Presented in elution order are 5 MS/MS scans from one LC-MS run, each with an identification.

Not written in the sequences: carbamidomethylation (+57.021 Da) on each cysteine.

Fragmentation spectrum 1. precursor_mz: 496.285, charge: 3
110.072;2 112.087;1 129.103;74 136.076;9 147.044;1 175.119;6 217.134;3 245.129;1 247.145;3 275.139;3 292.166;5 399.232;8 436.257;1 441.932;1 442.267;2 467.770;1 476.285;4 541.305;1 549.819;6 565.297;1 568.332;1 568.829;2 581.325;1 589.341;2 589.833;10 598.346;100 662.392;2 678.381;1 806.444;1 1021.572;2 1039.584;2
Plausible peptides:
1. YKPFKQLHNRR | very strong
Assignments:
110.072;2 [imm(H)] 112.087;1 [imm(R-NH3)] 129.103;74 [?] 136.076;9 [imm(Y)] 147.044;1 [?] 175.119;6 [y1] 217.134;3 [internal PF-CO] 245.129;1 [internal PF] 247.145;3 [?] 275.139;3 [b2-NH3] 292.166;5 [b2] 399.232;8 [y9+++] 436.257;1 [?] 441.932;1 [y10+++] 442.267;2 [y10+++ isotope] 467.770;1 [y7-NH3++] 476.285;4 [y7++] 541.305;1 [y8-NH3++] 549.819;6 [y8++] 565.297;1 [y4-NH3] 568.332;1 [?] 568.829;2 [?] 581.325;1 [?] 589.341;2 [?] 589.833;10 [y9-NH3++] 598.346;100 [y9++] 662.392;2 [y10++] 678.381;1 [y5-NH3] 806.444;1 [y6-NH3] 1021.572;2 [?] 1039.584;2 [?]

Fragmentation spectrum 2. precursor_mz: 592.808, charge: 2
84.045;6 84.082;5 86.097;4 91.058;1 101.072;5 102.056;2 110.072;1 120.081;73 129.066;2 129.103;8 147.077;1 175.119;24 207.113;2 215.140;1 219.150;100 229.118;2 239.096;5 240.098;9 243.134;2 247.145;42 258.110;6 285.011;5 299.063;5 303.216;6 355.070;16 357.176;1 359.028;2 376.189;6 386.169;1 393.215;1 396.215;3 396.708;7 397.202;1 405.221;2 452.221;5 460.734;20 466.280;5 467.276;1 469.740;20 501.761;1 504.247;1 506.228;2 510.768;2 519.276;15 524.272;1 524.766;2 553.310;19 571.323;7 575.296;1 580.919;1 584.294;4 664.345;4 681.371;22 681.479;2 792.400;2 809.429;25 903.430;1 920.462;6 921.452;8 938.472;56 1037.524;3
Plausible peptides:
1. FVEQQSYKR | very strong
Assignments:
84.045;6 [imm(E-H2O)] 84.082;5 [imm(K-NH3)] 86.097;4 [?] 91.058;1 [?] 101.072;5 [imm(Q)] 102.056;2 [imm(E)] 110.072;1 [?] 120.081;73 [imm(F)] 129.066;2 [?] 129.103;8 [?] 147.077;1 [?] 175.119;24 [y1] 207.113;2 [?] 215.140;1 [?] 219.150;100 [a2] 229.118;2 [internal VE] 239.096;5 [?] 240.098;9 [internal EQ-H2O] 243.134;2 [?] 247.145;42 [b2] 258.110;6 [internal EQ] 285.011;5 [?] 299.063;5 [?] 303.216;6 [y2] 355.070;16 [?] 357.176;1 [internal VEQ] 359.028;2 [?] 376.189;6 [b3] 386.169;1 [internal EQQ] 393.215;1 [?] 396.215;3 [y6-H2O++] 396.708;7 [y6-NH3++] 397.202;1 [?] 405.221;2 [y6++] 452.221;5 [?] 460.734;20 [y7-H2O++] 466.280;5 [y3] 467.276;1 [?] 469.740;20 [y7++] 501.761;1 [?] 504.247;1 [b4] 506.228;2 [?] 510.768;2 [?] 519.276;15 [y8++] 524.272;1 [?] 524.766;2 [?] 553.310;19 [y4] 571.323;7 [?] 575.296;1 [?] 580.919;1 [?] 584.294;4 [precursor-NH3++] 664.345;4 [y5-NH3] 681.371;22 [y5] 681.479;2 [?] 792.400;2 [y6-NH3] 809.429;25 [y6] 903.430;1 [?] 920.462;6 [y7-H2O] 921.452;8 [y7-NH3] 938.472;56 [y7] 1037.524;3 [?]

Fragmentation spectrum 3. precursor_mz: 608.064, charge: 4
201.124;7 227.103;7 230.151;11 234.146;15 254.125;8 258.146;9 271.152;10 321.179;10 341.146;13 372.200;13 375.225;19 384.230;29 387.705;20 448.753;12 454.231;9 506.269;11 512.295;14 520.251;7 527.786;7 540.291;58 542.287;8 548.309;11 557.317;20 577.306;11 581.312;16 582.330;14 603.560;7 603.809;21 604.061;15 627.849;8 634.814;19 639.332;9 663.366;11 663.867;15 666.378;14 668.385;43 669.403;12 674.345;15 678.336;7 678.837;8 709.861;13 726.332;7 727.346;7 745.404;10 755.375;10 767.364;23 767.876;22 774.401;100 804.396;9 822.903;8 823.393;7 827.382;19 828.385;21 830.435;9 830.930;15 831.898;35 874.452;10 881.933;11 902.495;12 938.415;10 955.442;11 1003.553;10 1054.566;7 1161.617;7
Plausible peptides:
1. NRTPAKVEDAADSATKPENLSSK | very strong
Assignments:
201.124;7 [internal LS] 227.103;7 [internal PE] 230.151;11 [internal TK] 234.146;15 [y2] 254.125;8 [b2-NH3] 258.146;9 [?] 271.152;10 [b2] 321.179;10 [y3] 341.146;13 [internal PEN] 372.200;13 [b3] 375.225;19 [b7-H2O++] 384.230;29 [b7++] 387.705;20 [y7++] 448.753;12 [b8++] 454.231;9 [internal PENL] 506.269;11 [b9++] 512.295;14 [a5] 520.251;7 [?] 527.786;7 [?] 540.291;58 [b5] 542.287;8 [?] 548.309;11 [y5] 557.317;20 [?] 577.306;11 [b11++] 581.312;16 [y11++] 582.330;14 [?] 603.560;7 [precursor-H2O++++] 603.809;21 [precursor-NH3++++] 604.061;15 [precursor-NH3++++ isotope] 627.849;8 [?] 634.814;19 [b12++] 639.332;9 [?] 663.366;11 [?] 663.867;15 [?] 666.378;14 [?] 668.385;43 [b6] 669.403;12 [?] 674.345;15 [y13++] 678.336;7 [b13++] 678.837;8 [b13++ isotope] 709.861;13 [y14++] 726.332;7 [?] 727.346;7 [?] 745.404;10 [?] 755.375;10 [b15-H2O++] 767.364;23 [?] 767.876;22 [?] 774.401;100 [y7] 804.396;9 [?] 822.903;8 [?] 823.393;7 [y16-NH3++] 827.382;19 [?] 828.385;21 [?] 830.435;9 [?] 830.930;15 [?] 831.898;35 [y16++] 874.452;10 [?] 881.933;11 [?] 902.495;12 [y8] 938.415;10 [?] 955.442;11 [?] 1003.553;10 [y9] 1054.566;7 [?] 1161.617;7 [y11]

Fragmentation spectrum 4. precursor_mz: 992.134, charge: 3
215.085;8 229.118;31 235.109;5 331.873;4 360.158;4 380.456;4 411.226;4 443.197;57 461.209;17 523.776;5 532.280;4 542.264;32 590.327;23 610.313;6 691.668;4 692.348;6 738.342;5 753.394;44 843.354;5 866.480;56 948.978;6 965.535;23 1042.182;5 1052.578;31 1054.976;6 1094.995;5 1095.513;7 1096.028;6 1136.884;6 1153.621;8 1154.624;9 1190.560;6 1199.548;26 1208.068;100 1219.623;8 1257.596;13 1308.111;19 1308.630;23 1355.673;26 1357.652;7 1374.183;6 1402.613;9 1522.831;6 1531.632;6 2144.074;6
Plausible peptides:
1. DLMTVPESRDEEMSNSTSVIYSNLTR | strong
Assignments:
215.085;8 [?] 229.118;31 [b2] 235.109;5 [?] 331.873;4 [?] 360.158;4 [b3] 380.456;4 [?] 411.226;4 [?] 443.197;57 [b4-H2O] 461.209;17 [b4] 523.776;5 [?] 532.280;4 [?] 542.264;32 [b5-H2O] 590.327;23 [y5] 610.313;6 [?] 691.668;4 [?] 692.348;6 [?] 738.342;5 [?] 753.394;44 [y6] 843.354;5 [?] 866.480;56 [y7] 948.978;6 [?] 965.535;23 [y8] 1042.182;5 [?] 1052.578;31 [y9] 1054.976;6 [b19++] 1094.995;5 [y19++] 1095.513;7 [?] 1096.028;6 [?] 1136.884;6 [?] 1153.621;8 [y10] 1154.624;9 [y10 isotope] 1190.560;6 [?] 1199.548;26 [y21-NH3++] 1208.068;100 [y21++] 1219.623;8 [?] 1257.596;13 [y22++] 1308.111;19 [y23++] 1308.630;23 [?] 1355.673;26 [?] 1357.652;7 [?] 1374.183;6 [?] 1402.613;9 [b12] 1522.831;6 [?] 1531.632;6 [?] 2144.074;6 [?]

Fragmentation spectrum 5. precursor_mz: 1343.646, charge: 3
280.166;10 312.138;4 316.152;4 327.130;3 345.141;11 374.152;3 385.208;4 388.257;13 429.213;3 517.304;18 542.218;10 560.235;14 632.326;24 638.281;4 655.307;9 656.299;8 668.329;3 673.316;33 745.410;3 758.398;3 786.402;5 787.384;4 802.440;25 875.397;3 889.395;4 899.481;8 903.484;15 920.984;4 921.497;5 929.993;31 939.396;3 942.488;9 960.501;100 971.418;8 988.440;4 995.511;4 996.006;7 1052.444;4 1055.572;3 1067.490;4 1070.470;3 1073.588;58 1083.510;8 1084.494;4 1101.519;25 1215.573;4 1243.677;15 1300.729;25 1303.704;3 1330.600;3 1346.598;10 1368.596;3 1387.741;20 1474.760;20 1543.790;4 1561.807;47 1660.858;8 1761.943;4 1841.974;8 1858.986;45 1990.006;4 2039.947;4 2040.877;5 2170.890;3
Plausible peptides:
1. TNESQISNNINMQSYSVEMPTVSSSGGIIGTGIDELQK | very strong
Assignments:
280.166;10 [?] 312.138;4 [?] 316.152;4 [internal SVE] 327.130;3 [b3-H2O] 345.141;11 [b3] 374.152;3 [internal NMQ] 385.208;4 [internal PTVS] 388.257;13 [y3] 429.213;3 [internal ISNN] 517.304;18 [y4] 542.218;10 [b5-H2O] 560.235;14 [b5] 632.326;24 [y5] 638.281;4 [?] 655.307;9 [b6-H2O] 656.299;8 [b6-NH3] 668.329;3 [?] 673.316;33 [b6] 745.410;3 [y6] 758.398;3 [?] 786.402;5 [?] 787.384;4 [?] 802.440;25 [y7] 875.397;3 [?] 889.395;4 [?] 899.481;8 [?] 903.484;15 [y8] 920.984;4 [y19-H2O++] 921.497;5 [y19-NH3++] 929.993;31 [y19++] 939.396;3 [?] 942.488;9 [y9-H2O] 960.501;100 [y9] 971.418;8 [b9-NH3] 988.440;4 [b9] 995.511;4 [y20++] 996.006;7 [y20++ isotope] 1052.444;4 [?] 1055.572;3 [y10-H2O] 1067.490;4 [?] 1070.470;3 [?] 1073.588;58 [y10] 1083.510;8 [b10-H2O] 1084.494;4 [b10-NH3] 1101.519;25 [b10] 1215.573;4 [b11] 1243.677;15 [y12] 1300.729;25 [y13] 1303.704;3 [?] 1330.600;3 [?] 1346.598;10 [b12] 1368.596;3 [?] 1387.741;20 [y14] 1474.760;20 [y15] 1543.790;4 [y16-H2O] 1561.807;47 [y16] 1660.858;8 [y17] 1761.943;4 [y18] 1841.974;8 [y19-NH3] 1858.986;45 [y19] 1990.006;4 [y20] 2039.947;4 [?] 2040.877;5 [?] 2170.890;3 [?]

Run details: This sample is of Homo sapiens origin. The sample: treatment: SP1 motif DNA; method: label-free; reduction/alkylation: TCEP and MMTS. Digestion of the proteins employed trypsin. Fragmentation mode: HCD.